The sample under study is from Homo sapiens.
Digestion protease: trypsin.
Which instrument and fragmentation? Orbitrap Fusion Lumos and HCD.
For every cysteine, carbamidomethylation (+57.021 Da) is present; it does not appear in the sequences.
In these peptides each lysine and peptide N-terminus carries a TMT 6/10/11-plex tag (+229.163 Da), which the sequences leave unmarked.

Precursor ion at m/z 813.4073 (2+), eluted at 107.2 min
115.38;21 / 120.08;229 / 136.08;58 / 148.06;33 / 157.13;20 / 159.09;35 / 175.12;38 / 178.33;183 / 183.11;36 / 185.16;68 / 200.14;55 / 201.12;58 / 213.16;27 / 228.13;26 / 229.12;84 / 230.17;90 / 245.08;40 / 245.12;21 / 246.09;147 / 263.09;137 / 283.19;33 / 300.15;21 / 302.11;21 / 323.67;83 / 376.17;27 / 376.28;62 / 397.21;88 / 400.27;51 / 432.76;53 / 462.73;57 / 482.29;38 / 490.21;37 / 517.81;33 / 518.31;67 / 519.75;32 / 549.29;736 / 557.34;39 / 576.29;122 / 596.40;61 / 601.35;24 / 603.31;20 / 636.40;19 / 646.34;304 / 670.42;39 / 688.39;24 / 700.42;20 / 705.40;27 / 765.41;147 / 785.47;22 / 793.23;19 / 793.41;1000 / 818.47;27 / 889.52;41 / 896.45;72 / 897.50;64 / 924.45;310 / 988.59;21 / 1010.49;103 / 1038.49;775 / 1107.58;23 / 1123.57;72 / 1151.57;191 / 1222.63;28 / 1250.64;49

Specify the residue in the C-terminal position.
Glutamate [E].

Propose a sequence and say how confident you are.
GFDPFMNLVIDE (99%)

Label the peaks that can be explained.
b5 at 793.41; b7 at 1038.49; b3 at 549.29; b6 at 924.45; b4 at 646.34; imm F at 120.08; b8 at 1151.57; int MN at 246.09; a5 at 765.41; y2 at 263.09; a7 at 1010.49; whole tag at 230.17; int ID at 229.12; a8 at 1123.57; a6 at 896.45; int LV-CO at 185.16; int ID-CO at 201.12; int NL-CO at 200.14; b9 at 1250.64; y2-H2O at 245.08; int PFMN at 490.21; y1 at 148.06; y3 at 376.17; int LV at 213.16; int NL at 228.13

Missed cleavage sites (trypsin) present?
Missed cleavages: none.

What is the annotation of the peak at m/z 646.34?
The m/z 646.34 peak is b4, meaning the first 4 residues (GFDP), charge 1+.

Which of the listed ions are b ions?
b3, b4, b5, b6, b7, b8 and b9.